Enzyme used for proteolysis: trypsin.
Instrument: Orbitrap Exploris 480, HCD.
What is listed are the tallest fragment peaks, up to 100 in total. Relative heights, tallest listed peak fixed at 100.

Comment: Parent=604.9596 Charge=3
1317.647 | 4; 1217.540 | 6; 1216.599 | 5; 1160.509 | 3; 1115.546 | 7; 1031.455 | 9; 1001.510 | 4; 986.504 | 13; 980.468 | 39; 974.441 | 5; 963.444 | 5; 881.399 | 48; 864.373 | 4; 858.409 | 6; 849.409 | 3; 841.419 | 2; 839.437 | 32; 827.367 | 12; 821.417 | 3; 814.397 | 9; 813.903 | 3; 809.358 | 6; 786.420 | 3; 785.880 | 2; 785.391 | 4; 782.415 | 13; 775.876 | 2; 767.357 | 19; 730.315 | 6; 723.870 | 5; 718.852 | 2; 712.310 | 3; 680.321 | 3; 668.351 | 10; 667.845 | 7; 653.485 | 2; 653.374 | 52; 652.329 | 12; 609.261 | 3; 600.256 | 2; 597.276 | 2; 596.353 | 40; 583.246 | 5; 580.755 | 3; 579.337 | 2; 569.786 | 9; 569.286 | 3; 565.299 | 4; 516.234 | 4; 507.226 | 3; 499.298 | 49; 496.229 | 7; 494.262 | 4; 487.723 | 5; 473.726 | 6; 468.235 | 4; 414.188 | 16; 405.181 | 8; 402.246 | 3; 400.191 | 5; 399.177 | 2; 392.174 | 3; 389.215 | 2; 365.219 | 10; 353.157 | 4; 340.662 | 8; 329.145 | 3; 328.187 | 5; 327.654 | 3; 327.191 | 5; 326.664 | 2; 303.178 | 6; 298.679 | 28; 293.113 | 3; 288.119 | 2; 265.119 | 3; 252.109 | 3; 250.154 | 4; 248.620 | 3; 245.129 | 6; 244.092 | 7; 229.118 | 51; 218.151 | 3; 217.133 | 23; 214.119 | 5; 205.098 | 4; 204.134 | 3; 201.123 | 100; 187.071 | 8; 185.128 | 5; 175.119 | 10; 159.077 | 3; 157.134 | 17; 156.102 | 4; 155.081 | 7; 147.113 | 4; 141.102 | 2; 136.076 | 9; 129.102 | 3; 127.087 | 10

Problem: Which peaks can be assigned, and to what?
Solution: 175.119 (y_1); 303.178 (y_2); 402.246 (y_3); 499.298 (y_4); 250.154 (y_4^2); 596.353 (y_5); 298.679 (y_5^2); 653.374 (y_6); 327.191 (y_6^2); 782.415 (y_7); 839.437 (y_8); 986.504 (y_9); 1115.546 (y_10); 1216.599 (y_11); 1317.647 (y_12); 858.409 (y_16^2); 245.129 (b_2); 496.229 (b_5); 248.620 (b_5^2); 597.276 (b_6); 827.367 (b_8); 414.188 (b_8^2); 974.441 (b_9); 487.723 (b_9^2); 1031.455 (b_10); 516.234 (b_10^2); 1160.509 (b_11); 580.755 (b_11^2); 609.261 (b_12^2); 718.852 (y_13-18^2); 775.876 (y_15-18^2); 849.409 (y_16-18^2); 680.321 (b_7-18); 340.662 (b_7-18^2); 809.358 (b_8-18); 405.181 (b_8-18^2); 507.226 (b_10-18^2); 600.256 (b_12-18^2); 217.133 (a_2); 468.235 (a_5); 569.286 (a_6); 127.087 (internal-GP-28); 155.081 (internal-GP); 159.077 (internal-GE-28); 187.071 (internal-GE); 205.098 (internal-FG); 244.092 (internal-GEG); 252.109 (internal-GGH); 353.157 (internal-GGHT); 399.177 (internal-FGGH)

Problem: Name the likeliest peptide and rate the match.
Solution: PFGGHTTEFGEGPPVQR
How sure: firm

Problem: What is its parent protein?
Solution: Succinate dehydrogenase flavoprotein subunit (sdhA, Q59661), residues 121 to 137 (shared; other genes: 1).

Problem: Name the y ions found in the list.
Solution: y1, y2, y3, y4, y5, y6, y7, y8, y9, y10, y11, y12 and y16.